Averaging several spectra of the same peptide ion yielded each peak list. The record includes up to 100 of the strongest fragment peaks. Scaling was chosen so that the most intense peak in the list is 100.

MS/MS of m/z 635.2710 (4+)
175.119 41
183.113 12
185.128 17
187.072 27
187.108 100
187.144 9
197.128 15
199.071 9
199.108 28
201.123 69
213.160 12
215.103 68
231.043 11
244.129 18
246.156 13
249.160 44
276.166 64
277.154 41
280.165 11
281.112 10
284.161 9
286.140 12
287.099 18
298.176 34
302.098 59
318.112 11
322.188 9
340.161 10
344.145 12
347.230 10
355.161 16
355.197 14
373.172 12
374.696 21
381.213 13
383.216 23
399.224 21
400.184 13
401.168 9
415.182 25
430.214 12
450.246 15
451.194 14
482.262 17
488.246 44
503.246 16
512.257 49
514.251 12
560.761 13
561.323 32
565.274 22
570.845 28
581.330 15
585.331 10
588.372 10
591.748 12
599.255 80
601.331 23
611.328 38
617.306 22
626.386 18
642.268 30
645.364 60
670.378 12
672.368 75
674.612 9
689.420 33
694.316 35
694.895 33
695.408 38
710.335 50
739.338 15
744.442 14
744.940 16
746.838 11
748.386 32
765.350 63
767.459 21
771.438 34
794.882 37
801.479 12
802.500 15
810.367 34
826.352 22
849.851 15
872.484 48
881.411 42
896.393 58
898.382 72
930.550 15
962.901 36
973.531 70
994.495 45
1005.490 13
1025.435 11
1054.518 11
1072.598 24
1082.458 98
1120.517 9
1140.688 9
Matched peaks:
ion	m/z
y1	175.119
a2	187.108
b2	215.103
y2	246.156
internal LDG	286.140
internal DGN	287.099
internal DLD	344.145
y6(2+)	374.696
y3	383.216
internal LDGN	400.184
internal DLDG	401.168
internal GELD	415.182
y7-NH3(2+)	430.214
y8(2+)	503.246
y4	512.257
y9(2+)	560.761
y5	611.328
y10(2+)	617.306
y14(3+)	642.268
y12(2+)	710.335
y6	748.386
y14(2+)	962.901
y8	1005.490
y9	1120.517
Likeliest peptide: VDLDGNPC(+305.07)GELDEQHVEHAR - almost certain
Mods: glutathionylation on C8; Formula: C101H156N32O41S2; Calculated monoisotopic mass: 2537.0547 Da; Share of listed intensity explained: 25%; Cleavages seen: 12 of 19; Source protein: RNA chaperone ProQ (proQ, P45577); Residues: 81-100; Taxon: Escherichia coli; Residues the ladder does not order: V1-D2, L3-N6, P7-C8, G9-E10, E13-Q14

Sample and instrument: Material from Escherichia coli was analysed. Fragmentation was done with HCD.